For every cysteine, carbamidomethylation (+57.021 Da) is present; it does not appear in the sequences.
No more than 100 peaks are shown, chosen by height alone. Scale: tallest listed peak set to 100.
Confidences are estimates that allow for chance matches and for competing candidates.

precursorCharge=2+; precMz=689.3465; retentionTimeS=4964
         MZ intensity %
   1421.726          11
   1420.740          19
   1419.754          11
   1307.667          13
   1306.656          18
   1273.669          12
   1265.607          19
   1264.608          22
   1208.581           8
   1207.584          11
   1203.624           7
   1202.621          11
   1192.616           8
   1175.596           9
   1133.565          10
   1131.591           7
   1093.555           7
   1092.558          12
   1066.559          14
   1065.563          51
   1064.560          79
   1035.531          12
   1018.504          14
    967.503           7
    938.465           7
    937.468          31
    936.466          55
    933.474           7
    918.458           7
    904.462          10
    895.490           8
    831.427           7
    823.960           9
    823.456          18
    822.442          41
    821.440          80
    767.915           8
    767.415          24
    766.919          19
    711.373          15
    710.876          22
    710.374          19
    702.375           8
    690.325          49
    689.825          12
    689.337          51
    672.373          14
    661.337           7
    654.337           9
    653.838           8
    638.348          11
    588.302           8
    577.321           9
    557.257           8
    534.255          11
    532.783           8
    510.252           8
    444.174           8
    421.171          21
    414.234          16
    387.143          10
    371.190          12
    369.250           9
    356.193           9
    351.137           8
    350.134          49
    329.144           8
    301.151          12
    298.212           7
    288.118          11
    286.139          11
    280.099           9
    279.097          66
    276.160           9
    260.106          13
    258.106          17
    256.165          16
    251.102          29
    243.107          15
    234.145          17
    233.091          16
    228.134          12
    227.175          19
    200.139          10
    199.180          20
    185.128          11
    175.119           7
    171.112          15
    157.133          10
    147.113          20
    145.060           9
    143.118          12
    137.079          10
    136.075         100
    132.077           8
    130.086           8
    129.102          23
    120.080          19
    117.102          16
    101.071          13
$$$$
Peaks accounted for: imm(F) = 120.080 | y1-H2O = 129.102 | y1-NH3 = 130.086 | a2 = 143.118 | y1 = 147.113 | b2 = 171.112 | b3 = 286.139 | internal GN(deam)GV = 329.144 | b6 = 557.257 | y5 = 577.321 | y7 = 821.440 | y7 M+1 = 822.442 | y8-H2O = 918.458 | y8 = 936.466 | y8 M+1 = 937.468 | y8 M+2 = 938.465 | y9-NH3 = 1018.504 | y9 = 1035.531 | y10 = 1092.558 | y10 M+1 = 1093.555 | y11 = 1207.584 | y11 M+1 = 1208.581 | y12 = 1264.608 | y12 M+1 = 1265.607
Possible identities:
  LGN(deam)GVDPFSTIEK (99%)
Modifications: deamidation on N3
Chemical formula: C61H96N14O22
Calculated mass: 1376.6824 Da
Matched intensity: 26%
Backbone bonds with an ion: 8 of 12
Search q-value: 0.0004
From protein: Isoleucine--tRNA ligase (ileS, A0A6N2TT18)
Residues: 694-706
Observed mass: 1376.678 Da
Order not fixed by the main ion series: P7-F8, S9-E12

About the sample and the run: The digestion used trypsin. Peptides were fragmented with HCD and the spectra were recorded on Orbitrap Exploris 480.